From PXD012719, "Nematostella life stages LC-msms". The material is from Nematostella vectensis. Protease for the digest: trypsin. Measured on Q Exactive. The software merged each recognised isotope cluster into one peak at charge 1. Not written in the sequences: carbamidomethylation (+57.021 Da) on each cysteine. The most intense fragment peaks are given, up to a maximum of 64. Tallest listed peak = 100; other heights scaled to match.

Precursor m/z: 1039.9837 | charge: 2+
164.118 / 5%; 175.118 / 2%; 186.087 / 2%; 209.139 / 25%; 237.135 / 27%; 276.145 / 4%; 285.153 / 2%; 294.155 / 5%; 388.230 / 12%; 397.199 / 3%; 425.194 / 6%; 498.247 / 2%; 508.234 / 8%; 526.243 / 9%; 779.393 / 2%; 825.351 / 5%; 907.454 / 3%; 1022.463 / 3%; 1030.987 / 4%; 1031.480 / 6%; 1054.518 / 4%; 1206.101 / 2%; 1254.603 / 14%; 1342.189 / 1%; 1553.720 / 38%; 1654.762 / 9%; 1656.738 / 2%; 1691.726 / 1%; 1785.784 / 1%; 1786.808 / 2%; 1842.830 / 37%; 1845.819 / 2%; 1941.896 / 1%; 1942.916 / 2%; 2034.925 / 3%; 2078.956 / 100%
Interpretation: HVGMTPSDAEFQYLDNVR [confident]
Chemical formula: C90H135N25O30S; Calculated mass: 2077.9527 Da; Mass error: +0.1 ppm; Intensity explained: 93%; Cleavages seen: 11 of 17; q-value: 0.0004; Taxon: Nematostella vectensis; Order not shown by the fragments: P6-D8, A9-E10, Y13-D15, N16-V17
Marked peaks:
precursor	2078.956
y13	1553.720
y16	1842.830
b2	237.135
a2	209.139
y10	1254.603
y3	388.230
y14	1654.762
b5	526.243
b5-H2O	508.234
precursor-NH3^2	1031.480
b4	425.194
b3	294.155
b8	825.351
precursor-H2O^2	1030.987
b3-H2O	276.145
y8	1054.518
y7	907.454
a4	397.199
y6	779.393
y1	175.118
a5	498.247
y17 iso1	1942.916
b15	1691.726
y17	1941.896
y15	1785.784